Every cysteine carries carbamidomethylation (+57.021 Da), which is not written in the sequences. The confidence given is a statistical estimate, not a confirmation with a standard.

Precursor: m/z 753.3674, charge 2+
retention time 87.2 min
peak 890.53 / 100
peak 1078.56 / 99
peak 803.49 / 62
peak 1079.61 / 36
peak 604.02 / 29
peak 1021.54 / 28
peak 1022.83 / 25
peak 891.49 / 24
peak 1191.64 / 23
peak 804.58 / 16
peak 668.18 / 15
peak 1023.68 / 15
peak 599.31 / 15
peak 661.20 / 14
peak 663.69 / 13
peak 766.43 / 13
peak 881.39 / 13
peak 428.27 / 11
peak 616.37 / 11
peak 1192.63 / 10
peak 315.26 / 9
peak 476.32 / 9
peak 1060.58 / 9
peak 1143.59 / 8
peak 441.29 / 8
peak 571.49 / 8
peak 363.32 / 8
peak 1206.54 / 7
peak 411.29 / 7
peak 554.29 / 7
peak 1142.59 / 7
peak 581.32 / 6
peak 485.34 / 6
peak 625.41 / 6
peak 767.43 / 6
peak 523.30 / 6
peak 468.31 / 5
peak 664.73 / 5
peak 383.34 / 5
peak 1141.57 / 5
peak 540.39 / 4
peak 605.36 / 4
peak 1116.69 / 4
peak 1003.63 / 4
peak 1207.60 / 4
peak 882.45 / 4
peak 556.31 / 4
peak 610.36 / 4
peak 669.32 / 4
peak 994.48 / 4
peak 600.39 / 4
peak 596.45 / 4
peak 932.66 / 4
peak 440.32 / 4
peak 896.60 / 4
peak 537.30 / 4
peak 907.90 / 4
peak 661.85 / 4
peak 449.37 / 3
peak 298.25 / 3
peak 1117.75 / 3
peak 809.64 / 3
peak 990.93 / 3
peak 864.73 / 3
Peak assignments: 363.32 y3 +SEK | 476.32 y4 +L | 605.36 y5 +E | 803.49 y7 +PT | 890.53 y8 +S | 1021.54 y9 +M | 1078.56 y10 +G | 1191.64 y11 +L | 596.45 y11(2+) | 661.20 y12(2+) +E | 315.26 b3 +ANE | 428.27 b4 +L | 485.34 b5 +G | 616.37 b6 +M | 1143.59 b11 | 1060.58 y10-H2O | 298.25 b3-NH3 | 411.29 b4-NH3 | 468.31 b5-NH3 | 599.31 b6-NH3 | 600.39 b6-NH3 M+1 | 804.58 y7 M+1 | 891.49 y8 M+1 | 1079.61 y10 M+1 | 1192.63 y11 M+1
Candidate peptides:
* ANELGMSPTELSEK, probability 99%
Elemental formula: C62H104N16O25S
Calculated monoisotopic mass: 1504.7079 Da
Intensity explained: 66%
Bonds covered: 9 of 13
Protein match: Cysteine--tRNA ligase (cysS, Q6MKR7)
Protein's organism: Bdellovibrio bacteriovorus
Observed mass: 1504.720 Da
Residues whose order the peaks leave open: A1-N2, P8-T9, S12-K14

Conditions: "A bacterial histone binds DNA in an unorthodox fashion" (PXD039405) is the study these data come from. Sample conditions: organism: Bdellovibrio bacteriovorus; material: cells; extract: sucrose gradient top fraction (soluble cytosolic proteins); method: LTQ Orbitrap Velos, CID, 120 min stepped gradient. The digest was prepared with trypsin. Dissociation method: CID. Fragment masses are of low resolution, good to about 0.5 m/z.